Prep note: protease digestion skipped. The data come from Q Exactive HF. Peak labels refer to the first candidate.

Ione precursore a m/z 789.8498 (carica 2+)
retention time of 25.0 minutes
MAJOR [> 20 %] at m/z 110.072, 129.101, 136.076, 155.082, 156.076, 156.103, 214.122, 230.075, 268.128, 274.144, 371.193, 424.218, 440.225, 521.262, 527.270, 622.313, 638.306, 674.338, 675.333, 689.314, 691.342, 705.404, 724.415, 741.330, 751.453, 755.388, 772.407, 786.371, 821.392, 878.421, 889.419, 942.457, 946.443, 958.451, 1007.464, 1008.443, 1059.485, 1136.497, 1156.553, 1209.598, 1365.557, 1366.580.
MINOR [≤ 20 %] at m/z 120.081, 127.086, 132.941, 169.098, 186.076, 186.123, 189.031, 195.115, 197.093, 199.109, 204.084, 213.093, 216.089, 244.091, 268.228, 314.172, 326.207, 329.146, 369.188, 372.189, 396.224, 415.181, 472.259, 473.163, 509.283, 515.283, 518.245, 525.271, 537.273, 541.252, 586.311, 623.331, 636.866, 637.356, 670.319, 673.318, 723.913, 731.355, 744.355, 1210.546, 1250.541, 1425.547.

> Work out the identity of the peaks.
Imm-H at 110.07; Imm-F at 120.08; y1+ at 156.08; a2+ at 186.12; b2-NH3+ at 197.09; b2+ at 214.12; b3+ at 329.15; y4+ at 440.23; int(NDNE) at 473.16; y5+ at 527.27; y6+ at 674.34; y7+ at 821.39; y8+ at 878.42; y9+ at 1007.46; y10+ at 1136.50; y11+ at 1250.54; y12+ at 1365.56; b12+ at 1366.58

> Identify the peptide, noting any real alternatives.
VNDNEEGFFSARGH (prob. 0.99)

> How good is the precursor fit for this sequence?
Theoretical m/z = 789.8502, thus error = -0.5 ppm.

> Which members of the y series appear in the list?
y1, y4, y5, y6, y7, y8, y9, y10, y11 and y12.